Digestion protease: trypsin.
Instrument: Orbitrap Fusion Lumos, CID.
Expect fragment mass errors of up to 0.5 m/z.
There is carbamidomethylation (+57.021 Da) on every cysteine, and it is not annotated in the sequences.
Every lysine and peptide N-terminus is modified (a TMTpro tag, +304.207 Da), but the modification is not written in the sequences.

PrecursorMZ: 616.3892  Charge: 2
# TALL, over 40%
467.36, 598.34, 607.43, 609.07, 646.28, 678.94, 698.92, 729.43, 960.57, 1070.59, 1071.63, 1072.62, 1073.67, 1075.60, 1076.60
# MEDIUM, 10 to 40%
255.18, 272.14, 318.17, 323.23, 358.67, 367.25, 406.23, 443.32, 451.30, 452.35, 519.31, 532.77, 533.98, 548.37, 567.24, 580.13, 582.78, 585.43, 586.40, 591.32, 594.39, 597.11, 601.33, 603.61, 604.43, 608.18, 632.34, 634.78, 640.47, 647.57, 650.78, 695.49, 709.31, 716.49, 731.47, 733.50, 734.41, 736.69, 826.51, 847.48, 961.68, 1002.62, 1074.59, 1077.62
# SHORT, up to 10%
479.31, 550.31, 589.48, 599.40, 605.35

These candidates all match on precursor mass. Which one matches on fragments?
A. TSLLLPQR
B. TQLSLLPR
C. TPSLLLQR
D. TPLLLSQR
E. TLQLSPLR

The answer is TQLSLLPR, option B.

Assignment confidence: 0.99
Peaks accounted for: 255.18 y2-NH3, 272.14 y2, 367.25 y3-H2O, 406.23 b1, 585.43 y5, 607.43 precursor-H2O++, 647.57 b3, 734.41 b4, 826.51 y7, 847.48 b5, 960.57 b6, 961.68 b6 isotope